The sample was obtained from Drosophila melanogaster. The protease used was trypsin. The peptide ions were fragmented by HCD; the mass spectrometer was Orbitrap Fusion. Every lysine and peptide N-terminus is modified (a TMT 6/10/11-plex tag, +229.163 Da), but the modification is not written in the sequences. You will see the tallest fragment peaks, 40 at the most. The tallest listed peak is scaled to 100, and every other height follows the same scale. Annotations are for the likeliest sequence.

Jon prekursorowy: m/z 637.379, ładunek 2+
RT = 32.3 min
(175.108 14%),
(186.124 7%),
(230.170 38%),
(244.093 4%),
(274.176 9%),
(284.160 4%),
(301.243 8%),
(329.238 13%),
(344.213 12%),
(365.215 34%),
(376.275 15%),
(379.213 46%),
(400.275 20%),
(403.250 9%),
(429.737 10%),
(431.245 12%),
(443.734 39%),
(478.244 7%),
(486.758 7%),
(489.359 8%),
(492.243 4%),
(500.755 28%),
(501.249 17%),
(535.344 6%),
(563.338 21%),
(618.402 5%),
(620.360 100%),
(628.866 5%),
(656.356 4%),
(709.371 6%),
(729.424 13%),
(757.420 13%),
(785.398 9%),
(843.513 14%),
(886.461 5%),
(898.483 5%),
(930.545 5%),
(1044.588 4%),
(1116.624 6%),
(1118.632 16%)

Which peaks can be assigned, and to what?
230.170: whole tag, 376.275: y1, 843.513: y5, 431.245: b2, 344.213: b1, 403.250: a2, 785.398: b5, 489.359: y2, 930.545: y6, 628.866: precursor-NH3^2, 618.402: y3, 898.483: b6, 656.356: b4

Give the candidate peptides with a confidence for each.
NSPQEIK
Reliability: very strong

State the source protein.
RE23868p (Dmel\CG6295, Q9VB93), residues 75 to 81.

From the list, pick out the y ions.
y1, y2, y3, y5 and y6.